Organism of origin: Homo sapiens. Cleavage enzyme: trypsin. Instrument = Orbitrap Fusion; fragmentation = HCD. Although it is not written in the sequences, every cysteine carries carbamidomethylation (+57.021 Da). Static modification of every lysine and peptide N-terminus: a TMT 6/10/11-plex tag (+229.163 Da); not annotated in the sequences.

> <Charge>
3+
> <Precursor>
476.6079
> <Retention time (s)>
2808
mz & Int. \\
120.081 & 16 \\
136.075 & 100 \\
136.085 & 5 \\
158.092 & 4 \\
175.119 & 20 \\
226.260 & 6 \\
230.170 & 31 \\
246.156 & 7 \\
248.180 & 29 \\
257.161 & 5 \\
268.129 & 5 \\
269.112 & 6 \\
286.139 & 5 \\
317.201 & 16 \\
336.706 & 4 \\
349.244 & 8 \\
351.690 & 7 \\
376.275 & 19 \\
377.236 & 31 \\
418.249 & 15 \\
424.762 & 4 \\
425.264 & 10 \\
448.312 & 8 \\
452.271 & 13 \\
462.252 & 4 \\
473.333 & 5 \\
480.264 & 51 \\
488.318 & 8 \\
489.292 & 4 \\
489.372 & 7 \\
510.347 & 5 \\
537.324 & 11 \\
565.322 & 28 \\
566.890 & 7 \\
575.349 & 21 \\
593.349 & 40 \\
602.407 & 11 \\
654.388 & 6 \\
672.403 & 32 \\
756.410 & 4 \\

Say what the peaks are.
  175.119 y1 +R
  488.318 y4 +TLV
  575.349 y5 +S
  672.403 y6 +P
  336.706 y6++
  317.201 b1 +S
  480.264 b2 +Y
  593.349 b3 +L
  756.410 b4 +Y
  158.092 y1-NH3
  257.161 y2-NH3
  654.388 y6-H2O
  462.252 b2-H2O
  452.271 a2
  268.129 PST-H2O internal
  286.139 PST internal
  136.075 imm Y
  230.170 tag ion

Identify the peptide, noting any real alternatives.
1. SYLYPSTLVR (0.99)

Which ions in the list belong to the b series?
b1, b2, b3 and b4.

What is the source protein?
Kinesin-like protein KIF11 (KIF11, P52732), residues 931 to 940.

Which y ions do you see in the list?
y1, y4, y5 and y6.

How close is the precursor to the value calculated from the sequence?
The error is -0.3 ppm, given a calculated m/z of 476.6080.